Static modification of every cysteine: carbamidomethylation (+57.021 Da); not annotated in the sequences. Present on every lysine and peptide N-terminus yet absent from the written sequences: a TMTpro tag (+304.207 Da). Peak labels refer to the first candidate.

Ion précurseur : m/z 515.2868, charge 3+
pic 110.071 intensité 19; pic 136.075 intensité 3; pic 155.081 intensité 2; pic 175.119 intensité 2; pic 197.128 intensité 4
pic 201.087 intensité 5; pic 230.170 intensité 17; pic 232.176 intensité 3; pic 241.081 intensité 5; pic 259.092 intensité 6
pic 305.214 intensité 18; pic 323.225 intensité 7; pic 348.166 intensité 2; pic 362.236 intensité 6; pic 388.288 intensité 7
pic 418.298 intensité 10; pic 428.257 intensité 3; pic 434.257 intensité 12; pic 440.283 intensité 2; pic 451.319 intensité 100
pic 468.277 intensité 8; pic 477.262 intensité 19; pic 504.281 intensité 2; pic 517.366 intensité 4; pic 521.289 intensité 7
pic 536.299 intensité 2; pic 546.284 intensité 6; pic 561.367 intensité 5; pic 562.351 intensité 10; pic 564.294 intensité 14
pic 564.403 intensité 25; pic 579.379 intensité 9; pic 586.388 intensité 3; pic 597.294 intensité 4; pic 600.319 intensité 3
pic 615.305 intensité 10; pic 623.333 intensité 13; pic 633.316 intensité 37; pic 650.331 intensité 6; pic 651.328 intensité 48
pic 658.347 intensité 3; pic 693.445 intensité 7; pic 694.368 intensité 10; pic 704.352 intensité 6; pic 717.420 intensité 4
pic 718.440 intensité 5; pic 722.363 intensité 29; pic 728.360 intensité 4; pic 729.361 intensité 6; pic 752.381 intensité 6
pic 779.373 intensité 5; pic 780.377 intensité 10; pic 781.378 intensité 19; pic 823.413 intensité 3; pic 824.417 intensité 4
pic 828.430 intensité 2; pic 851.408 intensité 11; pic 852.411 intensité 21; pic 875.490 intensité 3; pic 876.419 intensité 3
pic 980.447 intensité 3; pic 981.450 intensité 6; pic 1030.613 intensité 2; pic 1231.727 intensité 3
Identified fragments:
y1: 451.32
y2: 564.40
y3: 693.45
b1: 362.24
b2: 477.26
b3: 564.29
b4: 651.33
b5: 722.36
b6: 851.41
b7: 980.45
b3-H2O: 546.28
b4-H2O: 633.32
b5-H2O: 704.35
a3: 536.30
a4: 623.33
a5: 694.37
a6: 823.41
internal-AE: 201.09
internal-EE-H2O: 241.08
internal-EE: 259.09
whole tag: 305.21
Suggested sequence: GDSSAEELK (confidence 99%)
PTMs: only the fixed ones
Precursor error: -0.0 ppm
Explained intensity: 58%
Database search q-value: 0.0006
Organism: Mus musculus

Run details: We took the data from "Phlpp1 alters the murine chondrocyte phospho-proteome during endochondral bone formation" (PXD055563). Species sampled: Mus musculus. Recorded for this sample: material: chondrocytes; extract: total protein (unenriched); fraction: 03. The peptides result from digestion with trypsin. Instrument used: Orbitrap Fusion Lumos.